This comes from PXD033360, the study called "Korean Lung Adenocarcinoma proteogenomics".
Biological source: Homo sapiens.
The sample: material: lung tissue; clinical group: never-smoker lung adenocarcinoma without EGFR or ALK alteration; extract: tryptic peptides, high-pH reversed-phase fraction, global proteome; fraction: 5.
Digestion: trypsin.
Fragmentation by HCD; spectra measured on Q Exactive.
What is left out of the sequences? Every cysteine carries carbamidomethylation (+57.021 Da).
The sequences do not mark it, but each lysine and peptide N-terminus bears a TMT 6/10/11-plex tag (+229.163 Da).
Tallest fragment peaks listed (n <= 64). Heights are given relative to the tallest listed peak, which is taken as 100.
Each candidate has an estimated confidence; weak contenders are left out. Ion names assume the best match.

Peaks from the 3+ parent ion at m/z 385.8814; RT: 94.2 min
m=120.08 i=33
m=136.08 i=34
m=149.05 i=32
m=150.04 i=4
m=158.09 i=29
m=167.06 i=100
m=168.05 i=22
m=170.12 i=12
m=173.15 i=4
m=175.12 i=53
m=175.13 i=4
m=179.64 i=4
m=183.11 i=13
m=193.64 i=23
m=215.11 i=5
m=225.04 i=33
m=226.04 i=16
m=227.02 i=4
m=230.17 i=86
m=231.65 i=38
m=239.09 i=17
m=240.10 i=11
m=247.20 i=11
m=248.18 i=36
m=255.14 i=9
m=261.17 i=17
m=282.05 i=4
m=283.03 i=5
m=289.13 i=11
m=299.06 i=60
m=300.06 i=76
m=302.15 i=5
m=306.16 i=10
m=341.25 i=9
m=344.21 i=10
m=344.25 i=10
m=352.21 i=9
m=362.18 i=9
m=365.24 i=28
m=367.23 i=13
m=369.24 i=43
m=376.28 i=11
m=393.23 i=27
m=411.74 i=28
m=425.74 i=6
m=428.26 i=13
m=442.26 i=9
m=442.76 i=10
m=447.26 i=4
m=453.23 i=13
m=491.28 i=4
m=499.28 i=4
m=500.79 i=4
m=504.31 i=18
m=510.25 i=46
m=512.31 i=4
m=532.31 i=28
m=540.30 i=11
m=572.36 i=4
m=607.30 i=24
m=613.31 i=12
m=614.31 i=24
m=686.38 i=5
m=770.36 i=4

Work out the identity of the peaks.
y1 175.12, y2 306.16, y3 453.23, y4 510.25, y5 607.30, y6 770.36, b1^2 193.64, b4^2 352.21, b5^2 425.74, y1-NH3 158.09, y2-NH3 289.13, b2-NH3 532.31, b4-NH3 686.38, internal PGF 302.15, F immonium 120.08, Y immonium 136.08, cleaved tag 230.17

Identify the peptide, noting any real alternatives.
RYPGFMR (99%)

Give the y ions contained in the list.
y1, y2, y3, y4, y5 and y6.

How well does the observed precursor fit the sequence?
Theory gives m/z 385.8813; the error is then +0.2 ppm.

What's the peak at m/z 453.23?
m/z 453.23 is assigned as y3, that is, the last 3 residues (FMR), charge 1+.

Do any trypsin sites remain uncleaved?
The number of missed sites is 1: after R1.